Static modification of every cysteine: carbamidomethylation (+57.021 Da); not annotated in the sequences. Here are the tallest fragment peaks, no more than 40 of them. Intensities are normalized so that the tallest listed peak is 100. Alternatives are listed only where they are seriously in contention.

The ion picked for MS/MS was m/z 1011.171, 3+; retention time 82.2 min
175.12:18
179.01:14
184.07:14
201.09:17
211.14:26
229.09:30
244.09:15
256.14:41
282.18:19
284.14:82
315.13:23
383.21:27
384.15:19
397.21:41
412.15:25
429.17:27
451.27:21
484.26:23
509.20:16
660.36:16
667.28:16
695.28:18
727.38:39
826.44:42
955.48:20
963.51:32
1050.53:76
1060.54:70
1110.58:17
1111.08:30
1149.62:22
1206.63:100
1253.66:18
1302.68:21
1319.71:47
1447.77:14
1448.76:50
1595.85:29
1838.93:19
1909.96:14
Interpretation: AENNPWVTPIADQFQ(deam)LGVSHVFEYIR [80%]; alternatively AENNPWVTPIADQ(deam)FQLGVSHVFEYIR [20%]
The site of the modification is ambiguous.
Protein's organism: Homo sapiens
Ions assigned for the leading candidate: 175.12 y1, 201.09 b2, 211.14 int PI, 229.09 int NN, 244.09 int EN, 256.14 int PW-CO, 282.18 int PIA, 284.14 int PW, 315.13 b3, 383.21 int PWV, 397.21 int PIAD, 412.15 b4-NH3, 429.17 b4, 451.27 y3, 484.26 int PWVT, 509.20 b5-NH3, 660.36 y11 2+, 695.28 b6-NH3, 727.38 y5, 826.44 y6, 955.48 y16 2+, 963.51 y7, 1050.53 y8, 1060.54 y18 2+, 1111.08 y19 2+, 1149.62 y9, 1206.63 y10, 1253.66 y21 2+, 1302.68 y11-NH3, 1319.71 y11, 1448.76 y12, 1595.85 y13, 1838.93 y15, 1909.96 y16

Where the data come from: Taxonomy: Homo sapiens. Recorded for this sample: clinical group: histologically normal; time: adult; material: platelets; extract: SDS-PAGE gel protein fractionation; method: gel fractionation, LTQ Orbitrap Elite; fraction: 16. Digestion protease: trypsin. Frag. method: HCD.